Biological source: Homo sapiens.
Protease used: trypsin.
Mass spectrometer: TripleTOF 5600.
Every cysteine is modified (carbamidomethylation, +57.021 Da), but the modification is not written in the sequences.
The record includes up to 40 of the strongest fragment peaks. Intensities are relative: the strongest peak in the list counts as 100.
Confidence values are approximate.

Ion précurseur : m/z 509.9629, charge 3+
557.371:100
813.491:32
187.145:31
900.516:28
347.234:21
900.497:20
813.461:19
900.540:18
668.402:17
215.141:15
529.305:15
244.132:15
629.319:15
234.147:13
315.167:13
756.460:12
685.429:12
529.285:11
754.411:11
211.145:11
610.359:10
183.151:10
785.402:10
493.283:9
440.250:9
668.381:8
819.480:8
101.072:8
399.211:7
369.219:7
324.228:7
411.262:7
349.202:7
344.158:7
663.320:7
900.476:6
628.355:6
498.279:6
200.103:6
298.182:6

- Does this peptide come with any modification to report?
  No.

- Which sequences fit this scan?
  TLTAAAVSGAQPILSK
Est. probability: 99%

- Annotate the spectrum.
  Imm-Q	101.072
PI-CO internal	183.151
a2+	187.145
AQ internal	200.103
PI internal	211.145
b2+	215.141
y2+	234.147
TAA internal	244.132
b3-H2O+	298.182
TAAA internal	315.167
PIL internal	324.228
SGAQ internal	344.158
y3+	347.234
b4-H2O+	369.219
PILS internal	411.262
b5-H2O+	440.250
b6+	529.305
y5+	557.371
b7-H2O+	610.359
y6-NH3+	668.402
y6+	685.429
b9-H2O+	754.411
y7+	756.460
y8+	813.491
y9+	900.516

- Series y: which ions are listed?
  y2, y3, y5, y6, y7, y8 and y9.

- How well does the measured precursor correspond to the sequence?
  Theoretical m/z 509.9629; mass error 0.0 ppm.